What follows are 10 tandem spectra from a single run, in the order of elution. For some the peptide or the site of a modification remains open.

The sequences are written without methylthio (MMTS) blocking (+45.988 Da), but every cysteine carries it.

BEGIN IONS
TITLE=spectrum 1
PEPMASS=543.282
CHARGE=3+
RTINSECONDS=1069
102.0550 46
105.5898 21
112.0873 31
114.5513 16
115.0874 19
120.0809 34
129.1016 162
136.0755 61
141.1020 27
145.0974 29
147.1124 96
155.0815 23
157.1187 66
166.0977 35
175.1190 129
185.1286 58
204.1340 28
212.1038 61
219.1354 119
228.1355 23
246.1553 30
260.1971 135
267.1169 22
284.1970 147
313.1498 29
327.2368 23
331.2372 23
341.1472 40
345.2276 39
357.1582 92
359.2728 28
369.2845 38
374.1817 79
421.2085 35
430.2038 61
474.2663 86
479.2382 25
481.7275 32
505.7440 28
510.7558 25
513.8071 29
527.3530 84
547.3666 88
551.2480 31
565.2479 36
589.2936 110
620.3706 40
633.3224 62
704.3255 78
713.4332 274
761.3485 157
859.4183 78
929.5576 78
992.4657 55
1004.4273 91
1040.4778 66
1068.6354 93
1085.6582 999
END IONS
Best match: KVVTVPGGEGN[Deamidated]DEVAR, probability 99%
Peak labels:
* 102.0550 = immonium E
* 112.0873 = immonium R-NH3
* 175.1190 = y1
* 246.1553 = y2
* 327.2368 = b3
* 345.2276 = y3
* 474.2663 = y4
* 527.3530 = b5
* 551.2480 = y11++
* 589.2936 = y5
* 704.3255 = y6
* 761.3485 = y7
* 1004.4273 = y10

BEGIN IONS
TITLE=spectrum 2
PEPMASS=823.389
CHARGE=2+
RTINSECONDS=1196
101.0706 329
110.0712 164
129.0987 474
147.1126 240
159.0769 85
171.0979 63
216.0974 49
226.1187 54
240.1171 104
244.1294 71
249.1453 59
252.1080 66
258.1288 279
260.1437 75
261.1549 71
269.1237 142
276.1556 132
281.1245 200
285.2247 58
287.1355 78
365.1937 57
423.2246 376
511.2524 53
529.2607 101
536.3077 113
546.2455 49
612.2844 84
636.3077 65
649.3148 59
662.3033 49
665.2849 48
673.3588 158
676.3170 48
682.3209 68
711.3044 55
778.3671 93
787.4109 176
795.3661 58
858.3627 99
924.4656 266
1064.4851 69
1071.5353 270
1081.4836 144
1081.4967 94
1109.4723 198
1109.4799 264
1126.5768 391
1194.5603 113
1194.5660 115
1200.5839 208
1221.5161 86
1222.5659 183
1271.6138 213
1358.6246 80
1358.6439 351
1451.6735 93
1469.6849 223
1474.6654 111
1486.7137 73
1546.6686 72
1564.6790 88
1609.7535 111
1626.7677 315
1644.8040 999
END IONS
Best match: GTQSAEFHNHIFEK via the M+1 peak, probability 99%
Peak labels:
* 101.0706 = immonium Q
* 110.0712 = immonium H
* 147.1126 = y1
* 159.0769 = b2
* 216.0974 = internal QS
* 252.1080 = internal HN
* 269.1237 = b3-H2O
* 276.1556 = y2
* 287.1355 = b3
* 365.1937 = internal NHI
* 423.2246 = y3
* 536.3077 = y4
* 546.2455 = b10-H2O++
* 636.3077 = y10++
* 673.3588 = y5
* 676.3170 = b12-H2O++
* 787.4109 = y6
* 858.3627 = b8
* 924.4656 = y7
* 1071.5353 = y8
* 1081.4836 = a10
* 1109.4723 = b10
* 1194.5660 = a11
* 1200.5839 = y9
* 1222.5659 = b11
* 1271.6138 = y10
* 1358.6439 = y11
* 1469.6849 = y12-NH3
* 1486.7137 = y12

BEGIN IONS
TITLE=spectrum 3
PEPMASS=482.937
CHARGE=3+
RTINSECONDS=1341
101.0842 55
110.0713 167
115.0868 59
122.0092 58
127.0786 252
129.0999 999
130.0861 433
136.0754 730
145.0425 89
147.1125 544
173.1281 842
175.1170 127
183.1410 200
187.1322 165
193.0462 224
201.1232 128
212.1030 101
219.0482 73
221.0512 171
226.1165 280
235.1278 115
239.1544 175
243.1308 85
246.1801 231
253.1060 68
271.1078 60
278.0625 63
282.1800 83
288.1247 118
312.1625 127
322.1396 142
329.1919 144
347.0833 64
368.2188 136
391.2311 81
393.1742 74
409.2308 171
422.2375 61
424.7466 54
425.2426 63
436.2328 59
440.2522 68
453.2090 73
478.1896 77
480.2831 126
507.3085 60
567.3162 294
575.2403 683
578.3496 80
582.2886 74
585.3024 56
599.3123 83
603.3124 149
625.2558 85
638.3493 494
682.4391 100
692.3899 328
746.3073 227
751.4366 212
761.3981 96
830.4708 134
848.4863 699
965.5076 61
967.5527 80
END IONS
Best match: SLS[Dehydrated]SNKPLASAYVK, probability 40% or SLSS[Dehydrated]NKPLASAYVK, probability 40% or anything else, probability 20%
Peak labels under the best match:
* 130.0861 = y1-NH3
* 136.0754 = immonium Y
* 147.1125 = y1
* 173.1281 = a2
* 201.1232 = b2
* 246.1801 = y2
* 282.1800 = internal PLA
* 322.1396 = internal SAY
* 391.2311 = y3-H2O
* 393.1742 = internal ASAY
* 424.7466 = y8++
* 440.2522 = internal PLASA
* 453.2090 = b5-H2O
* 480.2831 = y4
* 567.3162 = y5
* 582.2886 = b6-NH3
* 599.3123 = b6
* 603.3124 = internal PLASAY
* 638.3493 = y6
* 751.4366 = y7
* 830.4708 = y8-H2O
* 848.4863 = y8

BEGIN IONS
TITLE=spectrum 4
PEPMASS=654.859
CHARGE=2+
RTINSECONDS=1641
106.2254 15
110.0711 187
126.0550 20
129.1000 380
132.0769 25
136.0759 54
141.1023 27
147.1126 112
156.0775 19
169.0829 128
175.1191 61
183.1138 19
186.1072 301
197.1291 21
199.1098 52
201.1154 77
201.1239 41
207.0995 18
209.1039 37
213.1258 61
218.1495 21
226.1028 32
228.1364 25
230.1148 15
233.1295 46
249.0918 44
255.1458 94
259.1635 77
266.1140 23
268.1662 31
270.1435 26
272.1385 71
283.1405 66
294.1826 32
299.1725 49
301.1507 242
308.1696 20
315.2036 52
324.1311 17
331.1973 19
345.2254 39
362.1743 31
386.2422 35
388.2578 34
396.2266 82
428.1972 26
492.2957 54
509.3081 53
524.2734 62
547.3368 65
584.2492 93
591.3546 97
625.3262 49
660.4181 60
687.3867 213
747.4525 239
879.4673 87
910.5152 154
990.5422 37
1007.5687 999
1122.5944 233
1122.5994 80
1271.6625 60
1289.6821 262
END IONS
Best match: GKDPYSIFRPK via the M+1 peak, probability 99%
Peak labels:
* 136.0759 = immonium Y
* 147.1126 = y1
* 183.1138 = internal SI-H2O
* 201.1239 = internal SI
* 283.1405 = b3-H2O
* 301.1507 = b3
* 547.3368 = y4
* 660.4181 = y5
* 747.4525 = y6
* 910.5152 = y7
* 990.5422 = y8-NH3
* 1007.5687 = y8
* 1122.5944 = y9

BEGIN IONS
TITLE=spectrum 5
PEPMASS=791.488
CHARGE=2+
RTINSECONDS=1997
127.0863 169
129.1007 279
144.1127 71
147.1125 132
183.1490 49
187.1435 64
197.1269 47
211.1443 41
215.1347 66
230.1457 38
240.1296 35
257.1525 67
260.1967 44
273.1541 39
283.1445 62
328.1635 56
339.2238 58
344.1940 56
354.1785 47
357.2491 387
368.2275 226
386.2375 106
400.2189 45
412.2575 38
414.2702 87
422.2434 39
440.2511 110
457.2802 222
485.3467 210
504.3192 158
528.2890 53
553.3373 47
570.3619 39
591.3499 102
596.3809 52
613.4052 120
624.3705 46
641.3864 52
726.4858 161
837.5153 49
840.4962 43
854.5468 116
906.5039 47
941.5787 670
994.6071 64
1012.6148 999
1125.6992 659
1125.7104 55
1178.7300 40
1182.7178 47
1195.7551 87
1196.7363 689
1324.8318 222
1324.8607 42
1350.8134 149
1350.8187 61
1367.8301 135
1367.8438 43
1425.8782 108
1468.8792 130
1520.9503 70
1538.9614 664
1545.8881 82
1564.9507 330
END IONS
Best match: LTK[Carbamyl]ALASQLQKPIK, probability 90%
Peak labels:
* 129.1007 = y1-H2O
* 147.1125 = y1
* 183.1490 = internal PI-CO
* 187.1435 = a2
* 197.1269 = b2-H2O
* 211.1443 = internal PI
* 260.1967 = y2
* 273.1541 = internal TK[Carbamyl]
* 344.1940 = internal TK[Carbamyl]A
* 357.2491 = y3
* 368.2275 = b3-H2O
* 386.2375 = b3
* 400.2189 = internal LASQ
* 440.2511 = b4-NH3
* 457.2802 = b4
* 485.3467 = y4
* 553.3373 = b5-NH3
* 570.3619 = b5
* 596.3809 = y5-NH3
* 613.4052 = y5
* 624.3705 = b6-NH3
* 726.4858 = y6
* 837.5153 = y7-NH3
* 854.5468 = y7
* 941.5787 = y8
* 994.6071 = y9-H2O
* 1012.6148 = y9
* 1125.6992 = y10
* 1178.7300 = y11-H2O
* 1196.7363 = y11
* 1350.8134 = y12-NH3
* 1367.8301 = y12
* 1468.8792 = y13

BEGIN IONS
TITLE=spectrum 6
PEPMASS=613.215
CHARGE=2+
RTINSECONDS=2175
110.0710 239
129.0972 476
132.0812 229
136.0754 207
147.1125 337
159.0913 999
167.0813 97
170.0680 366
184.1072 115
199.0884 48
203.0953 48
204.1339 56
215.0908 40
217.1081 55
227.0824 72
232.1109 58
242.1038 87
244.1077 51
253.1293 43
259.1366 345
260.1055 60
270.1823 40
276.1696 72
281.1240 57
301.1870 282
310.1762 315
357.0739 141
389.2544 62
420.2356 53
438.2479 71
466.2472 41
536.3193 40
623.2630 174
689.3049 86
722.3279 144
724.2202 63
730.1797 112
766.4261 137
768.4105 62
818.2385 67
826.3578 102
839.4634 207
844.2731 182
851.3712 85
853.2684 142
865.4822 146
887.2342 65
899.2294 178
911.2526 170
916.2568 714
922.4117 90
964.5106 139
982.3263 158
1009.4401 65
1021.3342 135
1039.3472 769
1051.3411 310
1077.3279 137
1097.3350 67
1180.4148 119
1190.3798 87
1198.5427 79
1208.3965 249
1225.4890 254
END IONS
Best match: WGEECQDYK, carrying a sodium ion in place of a proton (+21.982 Da) at an undetermined site, probability 90%
Peak labels:
* 136.0754 = immonium Y
* 147.1125 = y1
* 159.0913 = immonium W
* 244.1077 = b2
* 310.1762 = y2
* 899.2294 = b7-NH3
* 916.2568 = b7
* 982.3263 = y7
* 1021.3342 = y8-H2O
* 1039.3472 = y8

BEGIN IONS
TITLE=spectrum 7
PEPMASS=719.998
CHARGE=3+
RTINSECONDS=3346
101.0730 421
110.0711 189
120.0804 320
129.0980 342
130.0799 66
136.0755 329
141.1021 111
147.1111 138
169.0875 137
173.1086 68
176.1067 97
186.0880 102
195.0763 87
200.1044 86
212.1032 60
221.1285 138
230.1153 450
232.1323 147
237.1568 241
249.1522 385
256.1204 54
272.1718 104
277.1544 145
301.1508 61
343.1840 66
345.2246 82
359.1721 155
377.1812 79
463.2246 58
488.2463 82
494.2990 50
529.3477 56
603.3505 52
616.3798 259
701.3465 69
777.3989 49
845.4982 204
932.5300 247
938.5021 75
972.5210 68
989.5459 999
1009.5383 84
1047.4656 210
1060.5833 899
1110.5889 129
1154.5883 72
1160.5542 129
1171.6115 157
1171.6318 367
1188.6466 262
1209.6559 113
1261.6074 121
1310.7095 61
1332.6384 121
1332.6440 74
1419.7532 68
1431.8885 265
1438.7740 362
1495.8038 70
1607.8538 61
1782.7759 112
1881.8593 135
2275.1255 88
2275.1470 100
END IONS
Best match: LYVDSCVATLSNN[Deamidated]KDSEPR, probability 45% or LYVDSCVATLSN[Deamidated]NKDSEPR, probability 40% or anything else, probability 15%
Peak labels under the best match:
* 136.0755 = immonium Y
* 272.1718 = y2
* 277.1544 = b2
* 488.2463 = y4
* 1047.4656 = y9
* 1160.5542 = y10
* 1261.6074 = y11
* 1332.6384 = y12
* 1782.7759 = y16

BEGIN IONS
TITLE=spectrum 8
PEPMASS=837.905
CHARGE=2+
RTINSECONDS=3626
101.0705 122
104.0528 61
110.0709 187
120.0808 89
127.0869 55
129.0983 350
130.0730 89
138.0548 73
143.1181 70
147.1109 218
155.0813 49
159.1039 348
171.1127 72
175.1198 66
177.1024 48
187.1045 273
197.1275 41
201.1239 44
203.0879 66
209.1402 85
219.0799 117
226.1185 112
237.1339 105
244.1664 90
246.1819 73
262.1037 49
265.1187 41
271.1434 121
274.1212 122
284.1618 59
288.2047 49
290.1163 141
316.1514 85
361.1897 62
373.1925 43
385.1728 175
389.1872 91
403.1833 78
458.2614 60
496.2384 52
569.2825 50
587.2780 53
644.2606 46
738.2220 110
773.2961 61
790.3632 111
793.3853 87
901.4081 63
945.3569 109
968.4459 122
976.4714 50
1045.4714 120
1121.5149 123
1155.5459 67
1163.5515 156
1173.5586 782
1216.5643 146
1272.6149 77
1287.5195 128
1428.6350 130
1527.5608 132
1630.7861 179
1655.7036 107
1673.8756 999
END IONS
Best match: SVESVPTLVNDYMAK + a sodium ion in place of a proton (+21.982 Da) (site open), probability 40% or anything else, probability 60%
Peak labels:
* 104.0528 = immonium M
* 147.1109 = y1
* 187.1045 = b2
* 201.1239 = y2-NH3
* 316.1514 = b3
* 385.1728 = b4-H2O
* 403.1833 = b4
* 587.2780 = y10++
* 1155.5459 = y10-H2O
* 1163.5515 = b11
* 1173.5586 = y10
* 1272.6149 = y11

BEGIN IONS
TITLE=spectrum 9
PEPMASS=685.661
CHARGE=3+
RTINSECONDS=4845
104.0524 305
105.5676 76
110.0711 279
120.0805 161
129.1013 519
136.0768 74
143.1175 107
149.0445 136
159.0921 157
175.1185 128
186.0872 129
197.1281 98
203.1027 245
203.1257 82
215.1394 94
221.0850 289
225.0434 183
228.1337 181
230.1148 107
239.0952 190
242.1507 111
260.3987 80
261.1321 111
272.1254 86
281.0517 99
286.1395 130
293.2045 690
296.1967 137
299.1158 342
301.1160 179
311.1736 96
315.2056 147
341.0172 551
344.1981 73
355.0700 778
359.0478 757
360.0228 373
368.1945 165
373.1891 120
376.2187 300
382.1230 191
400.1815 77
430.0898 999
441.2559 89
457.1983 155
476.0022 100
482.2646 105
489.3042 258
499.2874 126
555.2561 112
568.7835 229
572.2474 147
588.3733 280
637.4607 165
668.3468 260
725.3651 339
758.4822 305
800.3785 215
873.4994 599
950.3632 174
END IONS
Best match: LGGTIDDCEMVDGLVLTQK via the M+2 peak, probability 90%
Peak labels:
* 104.0524 = immonium M
* 129.1013 = y1-H2O
* 143.1175 = a2
* 228.1337 = b3
* 311.1736 = b4-H2O
* 376.2187 = y3
* 489.3042 = y4
* 588.3733 = y5
* 758.4822 = y7
* 873.4994 = y8
* 950.3632 = b9

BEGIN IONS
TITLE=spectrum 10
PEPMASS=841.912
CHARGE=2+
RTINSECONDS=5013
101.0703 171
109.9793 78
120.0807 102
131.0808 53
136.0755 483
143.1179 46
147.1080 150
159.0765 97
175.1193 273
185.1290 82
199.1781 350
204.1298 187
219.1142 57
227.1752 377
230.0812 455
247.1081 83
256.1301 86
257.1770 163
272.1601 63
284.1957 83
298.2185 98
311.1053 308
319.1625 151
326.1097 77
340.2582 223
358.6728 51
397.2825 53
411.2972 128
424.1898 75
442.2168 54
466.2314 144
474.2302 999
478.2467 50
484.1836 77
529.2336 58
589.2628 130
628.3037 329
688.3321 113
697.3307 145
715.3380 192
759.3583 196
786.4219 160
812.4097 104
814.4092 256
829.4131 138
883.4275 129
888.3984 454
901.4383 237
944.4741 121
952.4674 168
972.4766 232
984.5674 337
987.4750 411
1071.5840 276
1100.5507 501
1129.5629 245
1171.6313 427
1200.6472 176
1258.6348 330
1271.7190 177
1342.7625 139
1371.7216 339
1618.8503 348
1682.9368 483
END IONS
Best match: YM[Oxidation]LSALVEAVDPSDR via the M+1 peak, probability 99%
Peak labels:
* 136.0755 = immonium Y
* 175.1193 = y1
* 247.1081 = b2-CH4SO
* 272.1601 = internal LSA
* 284.1957 = internal ALV
* 311.1053 = b2
* 424.1898 = b3
* 474.2302 = y4
* 589.2628 = y5
* 688.3321 = y6
* 759.3583 = y7
* 888.3984 = y8
* 987.4750 = y9
* 1100.5507 = y10
* 1258.6348 = y12
* 1371.7216 = y13

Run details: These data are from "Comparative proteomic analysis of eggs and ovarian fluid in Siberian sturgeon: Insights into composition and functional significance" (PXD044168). Sample origin: Acipenser baerii. Egg proteins extracted in urea/CHAPS lysis buffer; FASP digestion with TCEP/MMTS and trypsin; Evosep One 88 min gradient on C18 AQ column; Orbitrap Exploris 480 data-dependent acquisition, top 40, HCD NCE 30%. The proteins were cleaved with trypsin. The mass spectrometer was Orbitrap Exploris 480.